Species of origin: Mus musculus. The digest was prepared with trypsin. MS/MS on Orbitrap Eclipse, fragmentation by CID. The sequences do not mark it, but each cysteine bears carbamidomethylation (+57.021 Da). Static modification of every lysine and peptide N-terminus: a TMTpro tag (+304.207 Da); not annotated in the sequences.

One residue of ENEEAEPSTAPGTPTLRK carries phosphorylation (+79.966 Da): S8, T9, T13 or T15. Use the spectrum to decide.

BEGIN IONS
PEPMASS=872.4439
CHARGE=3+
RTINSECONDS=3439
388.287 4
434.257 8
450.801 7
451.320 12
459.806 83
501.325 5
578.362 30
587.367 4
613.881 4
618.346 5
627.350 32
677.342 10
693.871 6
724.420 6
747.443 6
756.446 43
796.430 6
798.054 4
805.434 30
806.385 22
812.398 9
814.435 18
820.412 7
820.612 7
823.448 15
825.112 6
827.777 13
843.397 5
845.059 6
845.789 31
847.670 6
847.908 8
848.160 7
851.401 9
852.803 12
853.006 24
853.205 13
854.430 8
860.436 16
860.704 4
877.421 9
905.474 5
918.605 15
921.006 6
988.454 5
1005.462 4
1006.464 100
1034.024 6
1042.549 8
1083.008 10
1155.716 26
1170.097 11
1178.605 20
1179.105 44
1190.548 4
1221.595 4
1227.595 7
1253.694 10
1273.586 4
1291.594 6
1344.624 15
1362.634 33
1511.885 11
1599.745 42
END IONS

The residue carrying it is T13: ENEEAEPSTAPGT[Phospho]PTLRK. Modification at T13 explains y5^2+ at 459.806 and y5 at 918.605; modification at T15 does not. The modification must be on T13, not on T9, to fit y8^2+ at 627.350, y8 at 1253.694 and b10 at 1362.634. The fragment evidence, y8^2+ at 627.350, y8 at 1253.694 and b10 at 1362.634, agrees with T13 but not with S8.

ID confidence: 99%
Peaks accounted for:
b1 434.257
y5-H2O^2+ 450.801
y1 451.320
y5^2+ 459.806
y6-H3PO4^2+ 501.325
y8-H3PO4^2+ 578.362
y9-H3PO4^2+ 613.881
y8-H2O^2+ 618.346
y8^2+ 627.350
b3 677.342
y12-H3PO4^2+ 756.446
y12-H2O^2+ 796.430
y12^2+ 805.434
b4 806.385
b5 877.421
y14^2+ 905.474
y5 918.605
y15-H3PO4^2+ 921.006
b6-H2O 988.454
b6 1006.464
b17-H3PO4^2+ 1034.024
y17-H3PO4^2+ 1042.549
b17^2+ 1083.008
y8-H3PO4 1155.716
b8 1190.548
y8 1253.694
b9-H2O 1273.586
b9 1291.594
b10-H2O 1344.624
b10 1362.634
y12-H3PO4 1511.885
b13-H3PO4 1599.745